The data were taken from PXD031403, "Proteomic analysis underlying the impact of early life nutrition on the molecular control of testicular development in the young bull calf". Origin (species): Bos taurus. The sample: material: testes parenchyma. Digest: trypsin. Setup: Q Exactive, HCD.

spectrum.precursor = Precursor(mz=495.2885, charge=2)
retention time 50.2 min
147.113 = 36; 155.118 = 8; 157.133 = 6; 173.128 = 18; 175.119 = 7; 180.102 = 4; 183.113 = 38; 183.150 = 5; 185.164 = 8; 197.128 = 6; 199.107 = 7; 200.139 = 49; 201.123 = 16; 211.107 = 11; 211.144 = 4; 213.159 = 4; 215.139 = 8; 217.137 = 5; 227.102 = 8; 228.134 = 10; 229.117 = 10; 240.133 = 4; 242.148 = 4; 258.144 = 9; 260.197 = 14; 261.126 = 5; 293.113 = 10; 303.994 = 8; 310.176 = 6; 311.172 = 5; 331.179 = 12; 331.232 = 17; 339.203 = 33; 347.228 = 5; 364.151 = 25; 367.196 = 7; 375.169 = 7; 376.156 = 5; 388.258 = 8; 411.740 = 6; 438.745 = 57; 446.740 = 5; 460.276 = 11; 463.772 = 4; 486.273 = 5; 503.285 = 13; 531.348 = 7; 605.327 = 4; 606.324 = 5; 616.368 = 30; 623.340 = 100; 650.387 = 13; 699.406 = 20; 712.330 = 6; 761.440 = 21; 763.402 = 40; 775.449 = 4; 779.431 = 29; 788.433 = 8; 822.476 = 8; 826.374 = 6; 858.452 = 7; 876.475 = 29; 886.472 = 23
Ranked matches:
1) LPLQDIYK, low, 40%
2) LPEGAVLYK, very low, 20%
Another sequence also explains some of the peaks.
Measured neutral mass: 988.562 Da
Annotation (best match):
  147.11 y1
  183.15 a2
  211.14 b2
  310.18 y2
  438.75 y7²⁺
  779.43 y6
  876.48 y7
Likely also present: NLM[+15.9949]IDIQK, charge 2, m/z 495.77; its peaks: b2 228.13, b3 375.17, y3 388.26, y4 503.29, y5 616.37, y6 763.40